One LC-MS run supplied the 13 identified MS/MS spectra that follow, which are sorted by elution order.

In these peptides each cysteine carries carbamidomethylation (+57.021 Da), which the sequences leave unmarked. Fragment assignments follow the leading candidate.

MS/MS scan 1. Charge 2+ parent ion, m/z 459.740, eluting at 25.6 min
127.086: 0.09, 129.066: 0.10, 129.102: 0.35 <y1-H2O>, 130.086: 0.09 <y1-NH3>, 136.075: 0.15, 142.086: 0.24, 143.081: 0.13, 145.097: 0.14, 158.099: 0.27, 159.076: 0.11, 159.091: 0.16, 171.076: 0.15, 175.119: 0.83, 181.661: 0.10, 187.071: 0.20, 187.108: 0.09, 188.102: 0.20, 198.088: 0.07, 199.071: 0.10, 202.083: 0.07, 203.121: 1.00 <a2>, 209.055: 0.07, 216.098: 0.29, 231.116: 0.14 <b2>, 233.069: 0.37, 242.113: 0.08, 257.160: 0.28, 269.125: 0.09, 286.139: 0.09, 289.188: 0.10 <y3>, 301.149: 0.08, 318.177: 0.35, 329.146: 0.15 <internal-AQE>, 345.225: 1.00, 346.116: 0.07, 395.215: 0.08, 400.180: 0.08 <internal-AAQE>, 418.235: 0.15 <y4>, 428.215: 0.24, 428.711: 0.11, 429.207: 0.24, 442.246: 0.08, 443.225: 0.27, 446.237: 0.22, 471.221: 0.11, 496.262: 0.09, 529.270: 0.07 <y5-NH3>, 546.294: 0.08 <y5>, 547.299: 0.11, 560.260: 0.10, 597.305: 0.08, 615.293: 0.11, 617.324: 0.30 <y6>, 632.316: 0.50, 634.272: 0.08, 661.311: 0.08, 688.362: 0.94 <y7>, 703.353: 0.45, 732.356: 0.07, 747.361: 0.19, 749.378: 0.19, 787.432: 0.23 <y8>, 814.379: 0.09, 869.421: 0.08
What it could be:
* MVAAQEAAK [99%]
Modifications: none | Explained intensity: 28%
Probably mixed in: NTAWQNGK/2 at m/z 459.73, with 216.10 [b2] | 318.18 [y3] | 446.24 [y4] | 632.32 [y5] | 703.35 [y6]

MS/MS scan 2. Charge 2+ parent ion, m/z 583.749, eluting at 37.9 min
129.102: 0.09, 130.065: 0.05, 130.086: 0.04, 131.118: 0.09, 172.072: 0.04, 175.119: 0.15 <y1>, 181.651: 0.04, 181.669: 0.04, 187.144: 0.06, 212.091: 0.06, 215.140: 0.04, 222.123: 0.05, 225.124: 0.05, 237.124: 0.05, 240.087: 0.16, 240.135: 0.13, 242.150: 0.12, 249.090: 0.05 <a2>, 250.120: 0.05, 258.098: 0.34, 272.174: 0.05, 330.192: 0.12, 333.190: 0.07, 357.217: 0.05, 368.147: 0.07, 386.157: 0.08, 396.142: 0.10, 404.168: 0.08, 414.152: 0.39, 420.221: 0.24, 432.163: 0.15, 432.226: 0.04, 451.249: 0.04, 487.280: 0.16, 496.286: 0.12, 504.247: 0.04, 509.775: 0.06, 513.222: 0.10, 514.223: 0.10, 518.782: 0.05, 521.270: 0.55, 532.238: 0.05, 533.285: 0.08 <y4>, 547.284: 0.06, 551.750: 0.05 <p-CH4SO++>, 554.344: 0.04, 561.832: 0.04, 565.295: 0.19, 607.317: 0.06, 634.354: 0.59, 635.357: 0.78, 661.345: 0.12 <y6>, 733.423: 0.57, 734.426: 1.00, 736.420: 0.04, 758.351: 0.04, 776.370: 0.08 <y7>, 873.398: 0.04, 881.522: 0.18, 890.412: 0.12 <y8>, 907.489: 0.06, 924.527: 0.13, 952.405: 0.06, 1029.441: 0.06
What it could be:
* M(+15.99)ENDGATAWR [90%]
Modifications: oxidation on M1 | Explained intensity: 7%

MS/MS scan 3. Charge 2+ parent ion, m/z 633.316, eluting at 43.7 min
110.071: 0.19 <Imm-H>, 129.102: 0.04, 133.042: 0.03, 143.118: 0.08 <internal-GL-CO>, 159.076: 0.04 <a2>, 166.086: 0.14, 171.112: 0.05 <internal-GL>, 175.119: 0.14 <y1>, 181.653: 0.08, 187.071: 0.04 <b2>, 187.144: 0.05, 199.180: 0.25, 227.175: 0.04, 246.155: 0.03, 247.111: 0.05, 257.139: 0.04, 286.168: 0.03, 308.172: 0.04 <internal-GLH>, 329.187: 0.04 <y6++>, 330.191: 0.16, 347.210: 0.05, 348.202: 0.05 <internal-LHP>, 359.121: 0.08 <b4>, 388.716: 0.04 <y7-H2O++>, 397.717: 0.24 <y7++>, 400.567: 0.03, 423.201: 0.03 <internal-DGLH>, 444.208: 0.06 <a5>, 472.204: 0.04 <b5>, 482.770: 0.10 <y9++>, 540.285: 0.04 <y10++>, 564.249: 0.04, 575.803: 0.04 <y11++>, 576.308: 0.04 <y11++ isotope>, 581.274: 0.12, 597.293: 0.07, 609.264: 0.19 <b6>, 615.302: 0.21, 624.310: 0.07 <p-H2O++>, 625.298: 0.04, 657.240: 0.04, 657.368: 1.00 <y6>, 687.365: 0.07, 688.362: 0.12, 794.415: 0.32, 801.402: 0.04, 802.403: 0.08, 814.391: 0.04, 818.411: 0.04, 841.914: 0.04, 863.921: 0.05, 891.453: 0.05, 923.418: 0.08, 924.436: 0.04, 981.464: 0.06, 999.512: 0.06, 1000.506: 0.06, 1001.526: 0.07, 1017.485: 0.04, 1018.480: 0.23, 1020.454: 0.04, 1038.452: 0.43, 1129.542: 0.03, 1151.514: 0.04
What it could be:
* DADGLHPTNLGR [99%]
Modifications: none | Explained intensity: 43%

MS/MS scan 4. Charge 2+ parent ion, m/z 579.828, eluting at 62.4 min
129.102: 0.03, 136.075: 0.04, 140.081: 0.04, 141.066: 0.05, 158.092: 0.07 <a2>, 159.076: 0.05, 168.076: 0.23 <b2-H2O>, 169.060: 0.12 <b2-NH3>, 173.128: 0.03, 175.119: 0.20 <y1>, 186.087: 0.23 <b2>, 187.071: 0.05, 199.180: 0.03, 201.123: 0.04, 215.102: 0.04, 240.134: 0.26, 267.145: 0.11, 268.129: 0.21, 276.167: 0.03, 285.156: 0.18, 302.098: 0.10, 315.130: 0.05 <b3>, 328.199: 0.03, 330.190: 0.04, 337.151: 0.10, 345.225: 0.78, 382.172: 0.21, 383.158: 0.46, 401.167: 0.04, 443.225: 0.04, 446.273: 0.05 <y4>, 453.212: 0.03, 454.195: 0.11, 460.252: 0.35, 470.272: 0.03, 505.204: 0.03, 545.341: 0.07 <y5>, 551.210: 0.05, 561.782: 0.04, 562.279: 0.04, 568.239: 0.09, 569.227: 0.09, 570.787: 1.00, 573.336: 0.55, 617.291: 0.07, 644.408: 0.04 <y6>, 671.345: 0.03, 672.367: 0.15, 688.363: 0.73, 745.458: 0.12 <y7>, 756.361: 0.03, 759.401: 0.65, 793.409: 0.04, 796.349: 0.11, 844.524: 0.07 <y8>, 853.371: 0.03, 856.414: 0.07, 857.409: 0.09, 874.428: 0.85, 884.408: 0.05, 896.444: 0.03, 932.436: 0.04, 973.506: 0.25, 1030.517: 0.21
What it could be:
* GQEVTVVGTLR [85%]
Modifications: none | Explained intensity: 12%

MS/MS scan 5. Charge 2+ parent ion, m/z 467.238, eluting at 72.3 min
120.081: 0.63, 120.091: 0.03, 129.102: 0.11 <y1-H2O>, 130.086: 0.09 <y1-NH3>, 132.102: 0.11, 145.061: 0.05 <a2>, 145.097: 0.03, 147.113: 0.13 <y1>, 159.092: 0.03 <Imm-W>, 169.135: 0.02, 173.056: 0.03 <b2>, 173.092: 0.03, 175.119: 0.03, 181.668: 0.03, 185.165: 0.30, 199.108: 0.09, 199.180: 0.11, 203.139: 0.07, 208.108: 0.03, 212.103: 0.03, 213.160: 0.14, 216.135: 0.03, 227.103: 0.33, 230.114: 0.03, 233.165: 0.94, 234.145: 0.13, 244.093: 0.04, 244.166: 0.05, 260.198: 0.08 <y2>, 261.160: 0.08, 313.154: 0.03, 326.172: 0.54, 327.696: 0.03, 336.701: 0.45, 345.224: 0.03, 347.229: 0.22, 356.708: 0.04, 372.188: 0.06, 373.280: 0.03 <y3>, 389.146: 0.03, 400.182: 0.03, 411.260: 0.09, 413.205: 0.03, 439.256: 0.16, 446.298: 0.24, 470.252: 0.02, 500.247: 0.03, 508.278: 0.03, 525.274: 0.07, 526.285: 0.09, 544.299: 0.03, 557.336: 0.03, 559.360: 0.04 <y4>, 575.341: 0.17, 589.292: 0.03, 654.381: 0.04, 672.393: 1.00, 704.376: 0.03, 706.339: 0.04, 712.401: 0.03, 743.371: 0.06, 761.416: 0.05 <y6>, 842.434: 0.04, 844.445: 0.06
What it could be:
* DGSDWIIK [90%]
Modifications: none | Explained intensity: 8%
Probably mixed in: FIPEVLSK/2 at m/z 466.78, with 234.15 [y2] | 261.16 [b2] | 347.23 [y3] | 446.30 [y4] | 575.34 [y5] | 672.39 [y6]

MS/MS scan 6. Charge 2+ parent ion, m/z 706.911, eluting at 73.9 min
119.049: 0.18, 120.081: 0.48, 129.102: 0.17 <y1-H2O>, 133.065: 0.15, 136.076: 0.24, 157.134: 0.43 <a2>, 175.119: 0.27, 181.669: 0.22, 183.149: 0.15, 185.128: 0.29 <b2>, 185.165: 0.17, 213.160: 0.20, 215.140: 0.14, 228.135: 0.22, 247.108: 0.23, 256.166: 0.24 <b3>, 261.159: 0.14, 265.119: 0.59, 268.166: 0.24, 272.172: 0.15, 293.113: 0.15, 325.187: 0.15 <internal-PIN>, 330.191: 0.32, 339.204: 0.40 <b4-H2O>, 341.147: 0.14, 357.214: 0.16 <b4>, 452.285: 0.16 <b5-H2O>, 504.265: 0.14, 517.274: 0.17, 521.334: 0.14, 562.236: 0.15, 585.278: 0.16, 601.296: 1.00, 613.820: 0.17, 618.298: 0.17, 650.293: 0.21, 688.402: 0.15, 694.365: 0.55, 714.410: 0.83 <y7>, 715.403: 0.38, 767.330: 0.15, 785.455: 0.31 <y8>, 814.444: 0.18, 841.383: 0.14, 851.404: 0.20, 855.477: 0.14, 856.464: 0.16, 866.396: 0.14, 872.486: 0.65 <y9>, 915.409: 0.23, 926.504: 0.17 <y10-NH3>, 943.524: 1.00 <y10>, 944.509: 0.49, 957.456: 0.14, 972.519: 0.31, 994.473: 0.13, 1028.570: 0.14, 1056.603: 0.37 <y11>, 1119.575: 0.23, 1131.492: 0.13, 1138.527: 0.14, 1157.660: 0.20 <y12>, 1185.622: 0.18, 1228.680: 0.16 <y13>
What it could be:
* ALATLASAPINATAK [99%]
Modifications: none | Explained intensity: 34%

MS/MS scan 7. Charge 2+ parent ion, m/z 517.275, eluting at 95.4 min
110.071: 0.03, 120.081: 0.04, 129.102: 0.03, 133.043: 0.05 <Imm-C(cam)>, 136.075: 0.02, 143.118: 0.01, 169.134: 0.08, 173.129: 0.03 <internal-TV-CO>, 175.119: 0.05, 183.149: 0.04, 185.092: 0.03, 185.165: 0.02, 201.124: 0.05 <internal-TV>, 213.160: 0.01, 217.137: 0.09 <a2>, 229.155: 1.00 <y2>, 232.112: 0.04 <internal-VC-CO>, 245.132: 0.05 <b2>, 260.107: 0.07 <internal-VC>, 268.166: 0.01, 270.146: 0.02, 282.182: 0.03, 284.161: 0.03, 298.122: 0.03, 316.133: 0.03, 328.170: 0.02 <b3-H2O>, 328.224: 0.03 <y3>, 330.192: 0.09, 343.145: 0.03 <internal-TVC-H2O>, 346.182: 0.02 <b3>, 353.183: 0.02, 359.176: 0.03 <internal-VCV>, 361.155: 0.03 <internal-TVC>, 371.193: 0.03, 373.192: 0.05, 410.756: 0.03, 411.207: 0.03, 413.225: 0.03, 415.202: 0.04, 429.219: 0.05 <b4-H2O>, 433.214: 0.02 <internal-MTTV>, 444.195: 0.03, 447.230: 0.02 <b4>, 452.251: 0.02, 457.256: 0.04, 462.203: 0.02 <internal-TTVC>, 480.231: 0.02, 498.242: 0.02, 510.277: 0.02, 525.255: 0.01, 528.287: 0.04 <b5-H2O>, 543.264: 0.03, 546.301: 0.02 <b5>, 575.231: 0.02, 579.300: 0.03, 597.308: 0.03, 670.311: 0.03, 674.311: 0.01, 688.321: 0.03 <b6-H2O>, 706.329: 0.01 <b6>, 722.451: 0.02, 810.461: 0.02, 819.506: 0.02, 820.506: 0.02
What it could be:
* IMTTVCVPI [99%]
Modifications: only the fixed ones | Explained intensity: 59%

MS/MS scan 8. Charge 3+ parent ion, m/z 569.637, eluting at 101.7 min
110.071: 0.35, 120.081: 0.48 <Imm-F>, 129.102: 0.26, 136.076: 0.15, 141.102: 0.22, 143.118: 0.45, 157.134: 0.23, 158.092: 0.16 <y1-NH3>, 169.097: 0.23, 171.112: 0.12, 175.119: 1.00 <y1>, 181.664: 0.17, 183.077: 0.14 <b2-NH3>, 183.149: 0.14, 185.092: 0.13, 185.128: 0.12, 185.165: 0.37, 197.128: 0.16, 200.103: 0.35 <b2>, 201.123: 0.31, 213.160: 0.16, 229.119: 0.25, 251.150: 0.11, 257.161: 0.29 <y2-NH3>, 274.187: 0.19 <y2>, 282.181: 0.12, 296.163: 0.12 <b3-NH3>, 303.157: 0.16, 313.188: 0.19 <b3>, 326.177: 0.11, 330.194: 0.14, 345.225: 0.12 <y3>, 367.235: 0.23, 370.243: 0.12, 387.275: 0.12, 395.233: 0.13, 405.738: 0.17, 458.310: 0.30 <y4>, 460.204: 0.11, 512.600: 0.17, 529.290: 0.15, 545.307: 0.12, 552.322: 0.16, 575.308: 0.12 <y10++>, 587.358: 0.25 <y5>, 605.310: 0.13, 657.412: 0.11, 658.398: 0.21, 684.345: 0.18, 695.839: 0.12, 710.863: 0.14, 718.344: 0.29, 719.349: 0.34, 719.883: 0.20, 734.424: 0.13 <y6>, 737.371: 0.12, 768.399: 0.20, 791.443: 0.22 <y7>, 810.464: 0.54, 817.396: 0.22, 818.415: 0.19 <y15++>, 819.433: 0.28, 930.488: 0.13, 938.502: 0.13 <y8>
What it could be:
* AQISSAPNFGFELAVR [99%]
Modifications: none | Explained intensity: 32%

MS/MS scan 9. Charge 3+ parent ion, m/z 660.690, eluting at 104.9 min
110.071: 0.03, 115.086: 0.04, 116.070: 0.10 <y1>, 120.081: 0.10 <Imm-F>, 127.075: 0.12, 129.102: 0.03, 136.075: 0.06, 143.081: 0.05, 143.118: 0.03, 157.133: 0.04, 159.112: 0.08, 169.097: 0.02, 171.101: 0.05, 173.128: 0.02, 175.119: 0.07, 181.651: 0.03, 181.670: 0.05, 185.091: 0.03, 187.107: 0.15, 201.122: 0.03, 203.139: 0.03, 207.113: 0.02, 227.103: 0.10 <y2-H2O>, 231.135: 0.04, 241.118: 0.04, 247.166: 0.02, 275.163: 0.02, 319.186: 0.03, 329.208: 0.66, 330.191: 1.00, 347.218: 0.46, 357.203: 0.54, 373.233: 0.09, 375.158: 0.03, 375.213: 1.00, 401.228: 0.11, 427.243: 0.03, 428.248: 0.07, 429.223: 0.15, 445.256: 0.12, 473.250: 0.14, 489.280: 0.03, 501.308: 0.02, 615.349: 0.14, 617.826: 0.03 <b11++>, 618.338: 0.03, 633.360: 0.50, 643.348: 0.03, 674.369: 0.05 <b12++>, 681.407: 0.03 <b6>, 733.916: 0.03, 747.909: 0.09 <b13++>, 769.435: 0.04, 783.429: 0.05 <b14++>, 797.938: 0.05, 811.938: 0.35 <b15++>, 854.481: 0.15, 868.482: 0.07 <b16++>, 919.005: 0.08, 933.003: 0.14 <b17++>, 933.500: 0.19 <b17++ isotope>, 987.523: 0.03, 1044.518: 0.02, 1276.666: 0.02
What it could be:
* SRIPARPPETELFAGIEP [90%]
Modifications: none | Explained intensity: 16%

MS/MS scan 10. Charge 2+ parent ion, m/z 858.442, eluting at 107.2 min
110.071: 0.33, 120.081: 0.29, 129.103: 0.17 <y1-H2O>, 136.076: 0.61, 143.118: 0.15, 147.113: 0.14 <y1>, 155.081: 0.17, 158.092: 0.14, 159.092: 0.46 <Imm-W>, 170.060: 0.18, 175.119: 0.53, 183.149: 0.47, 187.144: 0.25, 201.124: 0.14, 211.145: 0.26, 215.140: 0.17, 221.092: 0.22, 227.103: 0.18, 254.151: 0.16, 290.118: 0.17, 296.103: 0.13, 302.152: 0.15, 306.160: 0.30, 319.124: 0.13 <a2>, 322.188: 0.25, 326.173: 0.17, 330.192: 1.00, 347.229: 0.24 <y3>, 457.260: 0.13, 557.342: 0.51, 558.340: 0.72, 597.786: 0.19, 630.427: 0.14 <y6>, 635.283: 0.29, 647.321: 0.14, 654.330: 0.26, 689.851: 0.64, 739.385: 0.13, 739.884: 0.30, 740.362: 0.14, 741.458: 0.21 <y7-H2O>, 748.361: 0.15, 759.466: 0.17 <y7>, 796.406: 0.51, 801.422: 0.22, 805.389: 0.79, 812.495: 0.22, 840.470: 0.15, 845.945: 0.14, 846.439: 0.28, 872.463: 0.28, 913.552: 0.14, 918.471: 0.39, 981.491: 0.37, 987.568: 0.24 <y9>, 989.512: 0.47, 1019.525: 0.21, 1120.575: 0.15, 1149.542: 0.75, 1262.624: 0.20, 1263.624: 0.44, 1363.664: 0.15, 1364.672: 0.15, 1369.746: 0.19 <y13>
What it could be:
* WCGPEVEVEGIISLK [90%]
Modifications: only the fixed ones | Explained intensity: 11%
Probably mixed in: YGMTLCALGIAEEMR/2 at m/z 857.90, with 175.12 [y1] | 221.09 [b2] | 306.16 [y2] | 635.28 [y5] | 805.39 [y7] | 918.47 [y8] | 989.51 [y9] | 1149.54 [y10] | 1262.62 [y11]

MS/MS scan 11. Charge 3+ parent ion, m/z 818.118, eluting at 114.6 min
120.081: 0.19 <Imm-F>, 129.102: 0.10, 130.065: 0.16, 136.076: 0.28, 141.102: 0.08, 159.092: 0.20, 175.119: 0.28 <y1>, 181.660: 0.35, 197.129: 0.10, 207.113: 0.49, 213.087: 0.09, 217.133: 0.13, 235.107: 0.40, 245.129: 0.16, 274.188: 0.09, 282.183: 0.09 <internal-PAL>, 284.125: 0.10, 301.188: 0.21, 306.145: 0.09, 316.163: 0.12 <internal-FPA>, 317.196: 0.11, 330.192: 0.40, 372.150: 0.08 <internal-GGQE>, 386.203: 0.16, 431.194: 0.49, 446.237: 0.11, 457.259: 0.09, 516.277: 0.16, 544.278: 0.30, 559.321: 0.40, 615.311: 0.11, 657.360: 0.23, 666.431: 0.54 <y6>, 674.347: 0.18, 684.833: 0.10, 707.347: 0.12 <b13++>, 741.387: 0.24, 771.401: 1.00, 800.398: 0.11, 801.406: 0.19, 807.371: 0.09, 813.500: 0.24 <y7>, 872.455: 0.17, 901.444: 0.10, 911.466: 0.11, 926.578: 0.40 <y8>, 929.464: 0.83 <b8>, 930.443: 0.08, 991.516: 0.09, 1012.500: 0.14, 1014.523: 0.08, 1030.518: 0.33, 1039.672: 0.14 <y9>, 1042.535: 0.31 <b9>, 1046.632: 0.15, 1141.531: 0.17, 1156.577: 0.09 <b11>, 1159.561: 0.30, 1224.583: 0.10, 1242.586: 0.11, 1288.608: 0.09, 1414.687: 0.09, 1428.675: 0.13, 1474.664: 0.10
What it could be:
* VIRDEMNAIGGQEILFPALLPR [90%]
Modifications: none | Explained intensity: 26%
Probably mixed in: AYAPFADLIWM(+15.99)ETGTPDLEAAR/3 at m/z 818.73, with 235.11 [b2] | 306.15 [b3] | 317.20 [y3] | 446.24 [y4] | 559.32 [y5] | 674.35 [y6] | 771.40 [y7] | 1030.52 [y10] | 1159.56 [y11]

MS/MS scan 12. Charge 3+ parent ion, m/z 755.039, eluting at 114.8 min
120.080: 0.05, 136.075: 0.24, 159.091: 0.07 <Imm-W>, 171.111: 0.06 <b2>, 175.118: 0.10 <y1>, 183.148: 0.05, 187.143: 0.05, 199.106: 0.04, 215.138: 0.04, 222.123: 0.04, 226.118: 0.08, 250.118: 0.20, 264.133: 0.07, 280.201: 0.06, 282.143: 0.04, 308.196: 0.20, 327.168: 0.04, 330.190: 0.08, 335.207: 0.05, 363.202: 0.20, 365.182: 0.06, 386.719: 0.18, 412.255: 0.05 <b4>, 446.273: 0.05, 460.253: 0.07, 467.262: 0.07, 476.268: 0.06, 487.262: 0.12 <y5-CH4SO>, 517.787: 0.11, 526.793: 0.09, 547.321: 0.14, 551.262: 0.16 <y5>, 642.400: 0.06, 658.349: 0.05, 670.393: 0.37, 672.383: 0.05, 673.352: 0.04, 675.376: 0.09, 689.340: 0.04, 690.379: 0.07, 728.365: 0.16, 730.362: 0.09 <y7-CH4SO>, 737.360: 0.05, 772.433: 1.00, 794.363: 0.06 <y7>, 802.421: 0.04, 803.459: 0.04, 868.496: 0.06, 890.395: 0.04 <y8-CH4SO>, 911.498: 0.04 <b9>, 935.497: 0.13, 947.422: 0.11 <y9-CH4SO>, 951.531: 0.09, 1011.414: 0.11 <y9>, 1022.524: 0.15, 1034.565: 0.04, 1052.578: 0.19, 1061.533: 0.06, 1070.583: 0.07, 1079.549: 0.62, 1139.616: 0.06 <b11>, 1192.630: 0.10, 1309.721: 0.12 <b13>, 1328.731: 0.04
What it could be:
* LGLQPGMTLLDIGCGWGATM(+15.99)R [90%]
Modifications: oxidation on M20 | Explained intensity: 17%

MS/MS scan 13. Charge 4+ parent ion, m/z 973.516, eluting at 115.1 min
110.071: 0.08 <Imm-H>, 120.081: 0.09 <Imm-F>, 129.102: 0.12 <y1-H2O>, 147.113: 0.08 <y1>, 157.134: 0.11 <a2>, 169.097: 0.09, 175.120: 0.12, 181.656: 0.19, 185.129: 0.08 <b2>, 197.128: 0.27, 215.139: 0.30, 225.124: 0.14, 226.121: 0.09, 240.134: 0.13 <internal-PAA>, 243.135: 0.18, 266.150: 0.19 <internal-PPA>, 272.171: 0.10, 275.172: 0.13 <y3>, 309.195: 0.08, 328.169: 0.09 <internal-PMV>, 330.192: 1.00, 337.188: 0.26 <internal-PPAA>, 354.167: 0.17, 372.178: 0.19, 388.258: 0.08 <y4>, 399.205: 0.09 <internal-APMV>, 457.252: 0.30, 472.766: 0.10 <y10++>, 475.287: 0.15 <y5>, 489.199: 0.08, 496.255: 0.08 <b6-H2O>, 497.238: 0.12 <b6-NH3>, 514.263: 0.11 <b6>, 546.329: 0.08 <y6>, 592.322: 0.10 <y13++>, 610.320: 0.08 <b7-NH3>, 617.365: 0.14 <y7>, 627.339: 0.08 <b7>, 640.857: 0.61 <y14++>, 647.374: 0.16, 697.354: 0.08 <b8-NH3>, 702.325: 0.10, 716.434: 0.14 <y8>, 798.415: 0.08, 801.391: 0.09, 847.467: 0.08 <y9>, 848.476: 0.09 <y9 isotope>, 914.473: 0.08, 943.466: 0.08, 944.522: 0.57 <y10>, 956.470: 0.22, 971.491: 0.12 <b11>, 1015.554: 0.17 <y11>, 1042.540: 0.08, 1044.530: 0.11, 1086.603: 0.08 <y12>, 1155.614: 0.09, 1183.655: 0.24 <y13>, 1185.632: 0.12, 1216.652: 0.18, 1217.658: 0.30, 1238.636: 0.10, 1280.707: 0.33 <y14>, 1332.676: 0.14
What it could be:
* ALSNAGLSAADIDGVIVTTNTHFLQTPPAAPMVAASLGAK [90%]
Modifications: none | Explained intensity: 49%

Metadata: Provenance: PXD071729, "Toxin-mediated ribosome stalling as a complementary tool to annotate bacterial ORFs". Species sampled: Mycobacterium tuberculosis H37Rv. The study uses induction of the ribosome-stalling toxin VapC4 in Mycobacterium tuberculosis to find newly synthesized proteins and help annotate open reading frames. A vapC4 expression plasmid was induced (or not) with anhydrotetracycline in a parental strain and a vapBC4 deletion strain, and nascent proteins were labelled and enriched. Digestion: trypsin. Tandem mass spectra were obtained on Orbitrap Eclipse.